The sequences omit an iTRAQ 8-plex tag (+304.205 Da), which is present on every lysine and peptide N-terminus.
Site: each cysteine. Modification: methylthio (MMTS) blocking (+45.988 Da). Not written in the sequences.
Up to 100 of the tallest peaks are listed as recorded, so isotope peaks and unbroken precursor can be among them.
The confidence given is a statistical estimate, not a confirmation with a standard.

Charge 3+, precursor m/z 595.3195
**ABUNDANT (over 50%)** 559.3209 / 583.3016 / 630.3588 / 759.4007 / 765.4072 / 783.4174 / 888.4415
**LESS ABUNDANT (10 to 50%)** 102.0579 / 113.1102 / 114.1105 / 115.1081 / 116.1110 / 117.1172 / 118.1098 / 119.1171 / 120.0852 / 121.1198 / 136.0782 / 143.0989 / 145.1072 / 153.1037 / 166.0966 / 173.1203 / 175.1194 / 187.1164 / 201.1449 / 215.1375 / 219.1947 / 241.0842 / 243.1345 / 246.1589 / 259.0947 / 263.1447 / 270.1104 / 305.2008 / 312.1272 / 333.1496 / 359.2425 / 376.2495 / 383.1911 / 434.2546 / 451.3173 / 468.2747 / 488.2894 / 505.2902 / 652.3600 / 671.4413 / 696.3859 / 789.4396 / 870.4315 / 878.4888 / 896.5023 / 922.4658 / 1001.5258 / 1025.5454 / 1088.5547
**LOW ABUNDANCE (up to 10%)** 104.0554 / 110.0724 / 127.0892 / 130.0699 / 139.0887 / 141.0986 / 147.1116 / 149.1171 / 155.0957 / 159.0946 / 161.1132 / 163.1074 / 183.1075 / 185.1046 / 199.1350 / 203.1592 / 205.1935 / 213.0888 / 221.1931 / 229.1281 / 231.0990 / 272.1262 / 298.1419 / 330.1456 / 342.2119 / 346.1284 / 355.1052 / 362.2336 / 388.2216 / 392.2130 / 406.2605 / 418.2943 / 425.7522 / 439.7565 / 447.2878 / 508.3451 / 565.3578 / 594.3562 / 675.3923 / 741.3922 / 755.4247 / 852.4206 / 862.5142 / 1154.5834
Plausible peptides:
- YDLSIEEAAELAR	99%
Calculated monoisotopic mass: 1782.9306 Da | Error: +3.4 ppm | Explained intensity: 61% | Bonds covered: 12 of 12 | From protein: Proteasome subunit beta (LLUT_LOCUS31161, A0AAV1Y801) | Location: 200-212
Peak annotations: y1 = 175.12 | y2 = 246.16 | y3 = 359.24 | y4 = 488.29 | y5 = 559.32 | y6 = 630.36 | y7 = 759.40 | y8 = 888.44 | y9 = 1001.53 | y10 = 1088.55 | b1 = 468.27 | b2 = 583.30 | b3 = 696.39 | b4 = 783.42 | b5 = 896.50 | b6 = 1025.55 | b7 = 1154.58 | y2-NH3 = 229.13 | y3-NH3 = 342.21 | y7-H2O = 741.39 | y8-H2O = 870.43 | b4-H2O = 765.41 | b5-H2O = 878.49 | a4 = 755.42 | internal IE-CO = 215.14 | internal EE-CO = 231.10 | internal EE-H2O = 241.08 | internal IE = 243.13 | internal EE = 259.09 | internal EAA = 272.13 | imm(Y) = 136.08 | reporter = 113.11 | reporter = 114.11 | reporter = 115.11 | reporter = 116.11 | reporter = 117.12 | reporter = 118.11 | reporter = 119.12 | reporter = 121.12

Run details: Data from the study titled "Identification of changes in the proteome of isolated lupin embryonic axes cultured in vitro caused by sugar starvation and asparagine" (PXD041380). Organisms in this study: Lupinus albus and Lupinus mutabilis. The study asks how sugar starvation and asparagine feeding change the proteome of lupin embryonic axes, with a focus on lipid breakdown, peroxisomes and autophagy. Embryonic axes of white lupin and Andean lupin were isolated from imbibed seeds and cultured for 96 h in the dark on Heller medium with or without 60 mM sucrose, each with or without 35 mM asparagine. Proteins were compared by multiplexed iTRAQ labelling in three independent experiments. Axes ground in liquid nitrogen, Tris buffer extraction, TCA/acetone precipitation, FASP digestion, iTRAQ 8plex labelling, pooled, high-pH reversed-phase fractionation (25 fractions), LC-MS/MS on Q Exactive. Recorded for this sample: material: embryonic axes; time: 96 h in vitro culture; medium: Heller medium. The protease used was trypsin. Instrument of acquisition: Q Exactive.